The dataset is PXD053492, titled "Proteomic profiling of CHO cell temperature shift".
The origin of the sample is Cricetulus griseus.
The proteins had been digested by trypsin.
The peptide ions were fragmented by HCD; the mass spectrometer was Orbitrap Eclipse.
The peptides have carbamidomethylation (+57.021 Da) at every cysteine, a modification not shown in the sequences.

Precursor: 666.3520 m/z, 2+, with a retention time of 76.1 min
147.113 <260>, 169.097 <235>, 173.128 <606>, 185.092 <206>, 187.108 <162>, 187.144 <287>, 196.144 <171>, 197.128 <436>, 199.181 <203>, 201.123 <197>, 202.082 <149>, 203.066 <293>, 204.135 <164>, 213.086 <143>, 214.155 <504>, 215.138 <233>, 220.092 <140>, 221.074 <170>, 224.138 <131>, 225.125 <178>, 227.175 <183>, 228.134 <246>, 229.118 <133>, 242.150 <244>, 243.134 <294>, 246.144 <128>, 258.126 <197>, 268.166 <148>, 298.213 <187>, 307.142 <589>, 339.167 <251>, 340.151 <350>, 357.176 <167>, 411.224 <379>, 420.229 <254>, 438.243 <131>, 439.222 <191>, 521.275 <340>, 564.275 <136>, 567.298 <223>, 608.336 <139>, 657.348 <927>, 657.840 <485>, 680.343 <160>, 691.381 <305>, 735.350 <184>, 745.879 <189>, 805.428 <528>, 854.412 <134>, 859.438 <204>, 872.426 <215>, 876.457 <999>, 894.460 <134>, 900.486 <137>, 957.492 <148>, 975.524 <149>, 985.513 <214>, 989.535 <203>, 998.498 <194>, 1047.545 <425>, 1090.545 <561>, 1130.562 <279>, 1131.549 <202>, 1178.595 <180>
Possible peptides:
  QLDVANGLTLCK: 99%
PTMs: only the fixed ones
Elemental formula: C56H98N16O19S
Theoretical neutral mass: 1330.6915 Da
Intensity explained: 55%
Bonds covered: 9 of 11
Species: Cricetulus griseus
Measured neutral mass: 1330.689 Da
Fragment annotation: y1 at 147.11 | internal-LT-CO at 187.14 | internal-LT-H2O at 197.13 | internal-LD-CO at 201.12 | a2 at 214.16 | internal-LT at 215.14 | b2-H2O at 224.14 | b2-NH3 at 225.13 | internal-LD at 229.12 | b2 at 242.15 | y2 at 307.14 | b3-H2O at 339.17 | b3-NH3 at 340.15 | b3 at 357.18 | y3 at 420.23 | b4-H2O at 438.24 | b4-NH3 at 439.22 | y4 at 521.28 | parent-H2O^2 at 657.35 | parent-NH3^2 at 657.84 | b7-H2O at 680.34 | y6 at 691.38 | y7 at 805.43 | y8-NH3 at 859.44 | y8 at 876.46 | b9-H2O at 894.46 | y9 at 975.52 | y10 at 1090.55